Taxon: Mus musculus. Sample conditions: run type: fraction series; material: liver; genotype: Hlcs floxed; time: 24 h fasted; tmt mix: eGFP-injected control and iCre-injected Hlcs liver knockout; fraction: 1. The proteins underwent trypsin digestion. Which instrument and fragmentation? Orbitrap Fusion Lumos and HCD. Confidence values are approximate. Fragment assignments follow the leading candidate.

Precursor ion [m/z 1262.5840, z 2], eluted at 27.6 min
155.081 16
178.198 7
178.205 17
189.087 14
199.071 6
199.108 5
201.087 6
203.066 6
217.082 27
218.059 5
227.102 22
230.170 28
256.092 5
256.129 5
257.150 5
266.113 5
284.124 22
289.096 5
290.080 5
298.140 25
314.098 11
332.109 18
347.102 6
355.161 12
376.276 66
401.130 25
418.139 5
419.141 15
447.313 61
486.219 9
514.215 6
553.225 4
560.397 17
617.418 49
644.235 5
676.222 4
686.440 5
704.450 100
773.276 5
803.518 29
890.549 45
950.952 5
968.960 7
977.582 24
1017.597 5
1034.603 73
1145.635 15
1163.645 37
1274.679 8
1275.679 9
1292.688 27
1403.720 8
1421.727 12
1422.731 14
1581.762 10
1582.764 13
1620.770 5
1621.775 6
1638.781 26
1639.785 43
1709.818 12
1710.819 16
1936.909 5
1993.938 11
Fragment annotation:
| m/z | ion |
|---|---|
| 704.450 | y5 |
| 1034.603 | y9 |
| 376.276 | y1 |
| 447.313 | y2 |
| 617.418 | y4 |
| 890.549 | y7 |
| 1639.785 | y14 M+1 |
| 1163.645 | y10 |
| 803.518 | y6 |
| 230.170 | tag ion |
| 217.082 | b2 |
| 1292.688 | y11 |
| 1638.781 | y14 |
| 401.130 | b4-H2O |
| 298.140 | int(PEA) |
| 977.582 | y8 |
| 284.124 | int(GPE) |
| 227.102 | int(PE) |
| 332.109 | b3 |
| 560.397 | y3 |
| 155.081 | int(GP) |
| 1710.819 | y15 M+1 |
| 419.141 | b4 |
| 1145.635 | y10-H2O |
| 1422.731 | y12 M+1 |
| 189.087 | a2 |
| 1582.764 | y13 M+1 |
| 1421.727 | y12 |
| 1709.818 | y15 |
| 355.161 | int(GPEA) |
| 314.098 | b3-H2O |
| 1581.762 | y13 |
| 1275.679 | y11-H2O M+1 |
| 1403.720 | y12-H2O |
| 1274.679 | y11-H2O |
| 201.087 | int(EA) |
| 203.066 | int(DS) |
| 347.102 | int(GC[Carbamidomethyl]E) |
| 1621.775 | y14-H2O M+1 |
| 514.215 | b5-H2O |
| 199.071 | b2-H2O |
| 644.235 | int(PEAGC[Carbamidomethyl]E) |
| 418.139 | int(EAGC[Carbamidomethyl]) |
| 289.096 | int(AGC[Carbamidomethyl]) |
| 686.440 | y5-H2O |
| 266.113 | int(GPE-H2O) |
| 290.080 | int(C[Carbamidomethyl]E) |
| 1620.770 | y14-H2O |
| 218.059 | int(GC[Carbamidomethyl]) |
| 199.108 | int(PE-CO) |
Top hit: SEDSIGPEAGC[Carbamidomethyl]EEEGSSVSGLAK[TMT6plex]
How sure: 99%
Competing matches: none found
Modified residues: carbamidomethylation on C11 and a TMT 6/10/11-plex tag on K23
Calculated monoisotopic mass: 2523.1485 Da
Error: +1.9 ppm
Explained intensity: 92%
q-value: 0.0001